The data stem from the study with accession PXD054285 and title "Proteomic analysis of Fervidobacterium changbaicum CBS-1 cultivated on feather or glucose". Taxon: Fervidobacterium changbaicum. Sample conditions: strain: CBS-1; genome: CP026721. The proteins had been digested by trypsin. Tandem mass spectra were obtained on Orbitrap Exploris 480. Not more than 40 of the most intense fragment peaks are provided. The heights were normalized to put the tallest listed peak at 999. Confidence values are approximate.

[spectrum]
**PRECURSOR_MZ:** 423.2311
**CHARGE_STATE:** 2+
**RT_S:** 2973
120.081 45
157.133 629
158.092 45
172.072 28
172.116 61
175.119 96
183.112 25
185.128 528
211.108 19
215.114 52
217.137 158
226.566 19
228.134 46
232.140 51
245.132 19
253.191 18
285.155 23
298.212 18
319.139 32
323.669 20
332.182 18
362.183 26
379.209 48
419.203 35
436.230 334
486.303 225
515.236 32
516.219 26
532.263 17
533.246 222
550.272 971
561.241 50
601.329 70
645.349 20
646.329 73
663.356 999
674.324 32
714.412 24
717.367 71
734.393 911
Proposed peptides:
1) MIDPLTR - 90%
Modifications: none | Molecular formula: C36H64N10O11S | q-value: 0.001 | From protein: Diguanylate cyclase (CBS1_08355, A0ABX5QT80) | Position in protein: 68-74 | Neutral mass: 844.448 Da | Order not shown by the fragments: P4-T6
Peak assignments: [(486.303, "y4"), (217.137, "a2"), (175.119, "y1"), (601.329, "y5"), (158.092, "y1-NH3"), (714.412, "y6"), (245.132, "b2")]